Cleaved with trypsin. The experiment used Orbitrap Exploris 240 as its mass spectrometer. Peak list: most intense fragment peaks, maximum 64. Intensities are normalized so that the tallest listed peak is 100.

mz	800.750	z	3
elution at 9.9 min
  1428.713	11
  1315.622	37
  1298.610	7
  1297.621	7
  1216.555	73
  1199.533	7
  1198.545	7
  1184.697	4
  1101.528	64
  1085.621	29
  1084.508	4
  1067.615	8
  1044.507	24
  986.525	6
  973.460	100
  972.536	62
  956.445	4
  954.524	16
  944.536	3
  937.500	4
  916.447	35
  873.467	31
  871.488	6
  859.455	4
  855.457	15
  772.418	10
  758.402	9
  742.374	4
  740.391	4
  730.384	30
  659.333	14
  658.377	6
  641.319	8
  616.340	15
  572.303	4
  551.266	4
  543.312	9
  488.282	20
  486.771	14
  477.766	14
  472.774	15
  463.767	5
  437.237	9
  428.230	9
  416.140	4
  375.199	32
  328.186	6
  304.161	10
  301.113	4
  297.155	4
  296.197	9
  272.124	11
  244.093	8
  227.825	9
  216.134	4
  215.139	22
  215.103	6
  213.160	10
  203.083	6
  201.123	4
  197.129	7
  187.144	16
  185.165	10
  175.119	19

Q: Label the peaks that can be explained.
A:
175.119: y1
304.161: y2
375.199: y3
488.282: y4
616.340: y5
730.384: y6
916.447: y8
1044.507: y10
1101.528: y11
551.266: y11²⁺
1216.555: y12
1315.622: y13
1428.713: y14
215.139: b2
658.377: b6
772.418: b7
873.467: b8
437.237: b8²⁺
972.536: b9
486.771: b9²⁺
1085.621: b10
543.312: b10²⁺
1184.697: b11
956.445: y9-NH3
1084.508: y11-NH3
1198.545: y12-H2O
1199.533: y12-NH3
1297.621: y13-H2O
197.129: b2-H2O
296.197: b3-H2O
855.457: b8-H2O
428.230: b8-H2O²⁺
954.524: b9-H2O
477.766: b9-H2O²⁺
1067.615: b10-H2O
187.144: a2
944.536: a9
185.165: internal-VI-CO
201.123: internal-TV
213.160: internal-VI
215.103: internal-VD
216.134: internal-SK
244.093: internal-EN
272.124: internal-VDG
301.113: internal-DAN
328.186: internal-IVD

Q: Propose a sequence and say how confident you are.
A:
  ITVSKENTVIVDGAGDANQIAER - confident

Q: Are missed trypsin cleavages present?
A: The peptide has 1, after K5.